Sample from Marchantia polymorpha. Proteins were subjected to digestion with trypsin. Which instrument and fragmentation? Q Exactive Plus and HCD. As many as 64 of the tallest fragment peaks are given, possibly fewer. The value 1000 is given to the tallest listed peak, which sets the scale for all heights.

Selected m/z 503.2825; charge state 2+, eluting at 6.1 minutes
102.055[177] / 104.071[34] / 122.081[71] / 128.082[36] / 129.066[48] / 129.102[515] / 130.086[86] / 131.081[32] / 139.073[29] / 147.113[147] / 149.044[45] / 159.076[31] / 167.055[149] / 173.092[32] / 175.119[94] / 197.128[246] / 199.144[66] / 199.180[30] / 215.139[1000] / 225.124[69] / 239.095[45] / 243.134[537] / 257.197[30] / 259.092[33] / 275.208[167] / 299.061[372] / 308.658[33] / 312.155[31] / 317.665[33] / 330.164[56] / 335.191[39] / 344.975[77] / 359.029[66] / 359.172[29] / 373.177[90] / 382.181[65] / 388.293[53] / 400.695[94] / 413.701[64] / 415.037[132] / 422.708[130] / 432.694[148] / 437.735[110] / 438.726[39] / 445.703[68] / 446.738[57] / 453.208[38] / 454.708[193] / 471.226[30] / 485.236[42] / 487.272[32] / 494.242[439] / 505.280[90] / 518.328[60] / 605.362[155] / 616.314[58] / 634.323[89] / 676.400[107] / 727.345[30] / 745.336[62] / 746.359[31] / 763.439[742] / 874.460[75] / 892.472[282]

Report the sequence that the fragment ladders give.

Converting the precursor at m/z 503.2825 (2+) to neutral mass gives 1004.550 Da.

y series, read from the C-terminus, starting from water plus a proton (19.018):
y1 147.113: +128.095 = K
y2 275.208: +128.095 = K
y ion 518.328: +243.120 = a gap (could be D + K, or G + W, or R + S, in either order)
y ion 605.362: +87.034 = S
y ion 676.400: +71.038 = A
y ion 763.439: +87.039 = S
y ion 892.472: +129.033 = E
Gap between the last y ion and the whole peptide (MH+): 113.09 = L/I

Start at 1.007 (a proton) and follow the b series from the N-terminus:
b2 243.134: +242.127 = a gap (could be E + L/I, or K + N, in either order)
b3 330.164: +87.030 = S

Reading, N- to C-terminus: LESAS[243.120 Da]KK (unresolved stretches are given as masses). Leu and Ile weigh the same, so both are written L.

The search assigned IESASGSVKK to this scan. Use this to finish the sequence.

Gap 243.120 -> GSV (243.122)
Whole peptide: calculated 1004.550 Da, measured 1004.550.

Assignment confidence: almost certain
Interpreted peaks: a2 (215.139), y8 (763.439), b2 (243.134), y1-18 (129.102), y9 (892.472), Imm-E (102.055), y2 (275.208), y6 (605.362), y1 (147.113), y9-18^2 (437.735), y7 (676.400), y1-17 (130.086), y9-18 (874.460), b2-18 (225.124), y5 (518.328), y9^2 (446.738), b3 (330.164), int SA-28 (131.081), b3-18 (312.155), int SA (159.076), y2-18 (257.197)